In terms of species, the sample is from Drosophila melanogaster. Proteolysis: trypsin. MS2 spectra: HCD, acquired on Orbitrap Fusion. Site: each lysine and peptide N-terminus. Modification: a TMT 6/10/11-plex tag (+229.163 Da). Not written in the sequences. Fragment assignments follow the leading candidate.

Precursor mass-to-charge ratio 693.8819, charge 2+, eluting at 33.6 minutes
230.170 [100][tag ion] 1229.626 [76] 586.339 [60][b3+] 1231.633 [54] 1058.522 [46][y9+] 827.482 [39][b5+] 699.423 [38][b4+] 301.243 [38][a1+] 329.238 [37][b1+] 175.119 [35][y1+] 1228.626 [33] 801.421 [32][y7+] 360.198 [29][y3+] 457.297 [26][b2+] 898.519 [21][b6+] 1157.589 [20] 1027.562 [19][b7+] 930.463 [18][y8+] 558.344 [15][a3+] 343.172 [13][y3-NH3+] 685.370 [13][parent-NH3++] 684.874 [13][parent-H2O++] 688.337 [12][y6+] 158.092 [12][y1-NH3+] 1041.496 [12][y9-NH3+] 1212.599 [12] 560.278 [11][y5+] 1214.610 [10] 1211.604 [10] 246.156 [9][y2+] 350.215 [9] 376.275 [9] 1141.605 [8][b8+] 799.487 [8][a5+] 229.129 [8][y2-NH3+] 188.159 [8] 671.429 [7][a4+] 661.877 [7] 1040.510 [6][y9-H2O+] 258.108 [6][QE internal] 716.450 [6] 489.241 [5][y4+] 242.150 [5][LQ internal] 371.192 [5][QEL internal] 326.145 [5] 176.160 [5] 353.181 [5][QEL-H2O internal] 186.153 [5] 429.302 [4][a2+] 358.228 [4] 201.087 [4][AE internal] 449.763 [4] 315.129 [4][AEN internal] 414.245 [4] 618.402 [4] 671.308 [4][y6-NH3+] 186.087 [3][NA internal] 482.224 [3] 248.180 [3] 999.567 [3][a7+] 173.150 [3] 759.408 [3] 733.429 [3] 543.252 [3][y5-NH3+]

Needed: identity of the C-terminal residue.
It is arginine (R).

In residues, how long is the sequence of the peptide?
10 amino acid residues.

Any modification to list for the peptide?
No modifications to list.

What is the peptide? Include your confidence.
VQELQAENAR
Match confidence: confident, 99%

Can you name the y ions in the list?
y1, y2, y3, y4, y5, y6, y7, y8 and y9.